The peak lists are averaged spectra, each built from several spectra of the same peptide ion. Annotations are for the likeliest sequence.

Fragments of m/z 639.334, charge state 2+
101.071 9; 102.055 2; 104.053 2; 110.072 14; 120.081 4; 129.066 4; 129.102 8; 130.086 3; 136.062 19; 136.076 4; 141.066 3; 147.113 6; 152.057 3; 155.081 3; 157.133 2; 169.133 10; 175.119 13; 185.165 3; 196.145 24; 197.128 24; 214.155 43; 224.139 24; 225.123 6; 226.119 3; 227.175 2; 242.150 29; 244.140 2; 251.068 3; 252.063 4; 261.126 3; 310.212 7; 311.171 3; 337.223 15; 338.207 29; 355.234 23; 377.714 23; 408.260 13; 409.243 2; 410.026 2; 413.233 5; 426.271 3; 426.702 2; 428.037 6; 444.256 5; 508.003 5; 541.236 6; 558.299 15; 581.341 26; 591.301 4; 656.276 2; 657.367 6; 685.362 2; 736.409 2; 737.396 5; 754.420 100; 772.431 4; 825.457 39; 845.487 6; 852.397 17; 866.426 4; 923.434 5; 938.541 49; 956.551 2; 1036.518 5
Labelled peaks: {"y1 +R": 175.119, "y5": 656.276, "y7 +PV": 852.397, "y7 2+": 426.702, "y8 +A": 923.434, "y9 +L": 1036.518, "b2 +QL": 242.150, "b3 +L": 355.234, "b4 +A": 426.271, "y2-H3PO4": 244.140, "y4-H3PO4": 444.256, "y5-H3PO4": 558.299, "y6-H3PO4": 657.367, "y7-H3PO4": 754.420, "y7-H3PO4 2+": 377.714, "y8-H3PO4": 825.457, "y8-H3PO4 2+": 413.233, "y9-H3PO4": 938.541, "b2-H2O": 224.139, "b2-NH3": 225.123, "b3-H2O": 337.223, "b3-NH3": 338.207, "b4-H2O": 408.260, "b4-NH3": 409.243, "a1": 101.071, "a2": 214.155, "internal PV-CO": 169.133, "internal PV": 197.128, "internal LL": 227.175, "internal PVN": 311.171}
Rank 1: QLLAPVNSIS[Phospho]R (prob. 0.80); else QLLAPVNS[Phospho]ISR (prob. 0.15)
The peaks do not settle the modification site.
Protein match: Glutathione S-transferase GstA (gstA, P0A9D2)

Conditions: organism=Escherichia coli. Ion dissociation was performed by HCD.